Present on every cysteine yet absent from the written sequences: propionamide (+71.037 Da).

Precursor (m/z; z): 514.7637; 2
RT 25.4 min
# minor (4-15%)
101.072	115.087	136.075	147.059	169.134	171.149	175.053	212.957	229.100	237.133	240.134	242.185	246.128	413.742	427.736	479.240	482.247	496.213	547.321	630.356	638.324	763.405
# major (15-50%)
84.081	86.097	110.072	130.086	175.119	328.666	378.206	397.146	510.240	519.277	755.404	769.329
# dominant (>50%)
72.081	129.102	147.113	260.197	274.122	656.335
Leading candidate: CVVHGSDLK (99%)
Formula: C43H73N13O14S
Monoisotopic mass: 1027.5121 Da
Share of listed intensity explained: 78%
Backbone bonds with an ion: 6 of 8
Observed mass: 1027.513 Da
Fragment assignments: 72.081 -> imm V, 84.081 -> imm K-NH3, 86.097 -> imm L/I, 110.072 -> imm H, 129.102 -> y1-H2O, 130.086 -> y1-NH3, 147.059 -> a1, 147.113 -> y1, 237.133 -> internal VH, 242.185 -> y2-H2O, 246.128 -> a2, 260.197 -> y2, 274.122 -> b2, 378.206 -> y7²⁺, 397.146 -> internal HGSD, 427.736 -> y8²⁺, 519.277 -> y5, 638.324 -> y6-H2O, 656.335 -> y6, 755.404 -> y7, 769.329 -> b7

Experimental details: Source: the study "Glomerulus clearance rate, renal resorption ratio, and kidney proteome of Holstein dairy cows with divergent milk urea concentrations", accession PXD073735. The sample originates from Bos taurus. Conditions of this sample: strain: German Holstein; material: kidney cortex and medulla; medium: total mixed ration, 15% crude protein. Cleavage enzyme: trypsin. Recorded on Q Exactive HF.